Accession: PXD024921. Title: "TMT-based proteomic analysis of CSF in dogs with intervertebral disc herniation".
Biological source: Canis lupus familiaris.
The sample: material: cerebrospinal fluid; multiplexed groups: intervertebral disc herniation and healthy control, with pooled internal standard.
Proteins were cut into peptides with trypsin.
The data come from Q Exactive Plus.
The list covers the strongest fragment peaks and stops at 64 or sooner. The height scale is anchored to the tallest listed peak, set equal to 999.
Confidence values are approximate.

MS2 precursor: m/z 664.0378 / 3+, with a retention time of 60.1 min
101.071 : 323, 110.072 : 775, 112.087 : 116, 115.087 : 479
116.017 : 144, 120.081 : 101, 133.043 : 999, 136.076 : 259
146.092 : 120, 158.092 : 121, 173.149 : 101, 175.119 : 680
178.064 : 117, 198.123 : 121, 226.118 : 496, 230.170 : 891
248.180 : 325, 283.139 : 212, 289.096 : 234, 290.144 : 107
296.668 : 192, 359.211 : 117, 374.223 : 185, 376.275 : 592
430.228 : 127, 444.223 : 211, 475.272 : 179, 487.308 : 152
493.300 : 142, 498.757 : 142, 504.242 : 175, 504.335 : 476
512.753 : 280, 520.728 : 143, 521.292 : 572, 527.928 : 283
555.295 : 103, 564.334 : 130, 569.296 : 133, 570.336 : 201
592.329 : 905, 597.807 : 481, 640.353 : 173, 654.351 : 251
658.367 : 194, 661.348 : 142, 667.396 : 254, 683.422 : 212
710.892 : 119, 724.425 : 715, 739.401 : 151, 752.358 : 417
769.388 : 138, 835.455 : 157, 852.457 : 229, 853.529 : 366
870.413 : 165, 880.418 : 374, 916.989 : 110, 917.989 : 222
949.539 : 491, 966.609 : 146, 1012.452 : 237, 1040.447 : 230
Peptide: [+229.1629]-ENREEHLGILGPQLR
How sure: near certain, 99%
Modifications: a TMT 6/10/11-plex tag on the N-terminus
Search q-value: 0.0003
Neutral mass: 1989.092 Da
Peak identities: immonium Q (101.071); immonium H (110.072); immonium R-NH3 (112.087); y1-NH3 (158.092); y1 (175.119); whole tag (230.170); internal GPQ (283.139); b1 (359.211); b5++ (444.223); b6-NH3++ (504.242); b6++ (512.753); b7++ (569.296); y5 (570.336); b8++ (597.807); b9++ (654.351); precursor-NH3+++ (658.367); y6 (683.422); b10++ (710.892); b11++ (739.401); y8 (853.529); b5-NH3 (870.413); y9 (966.609)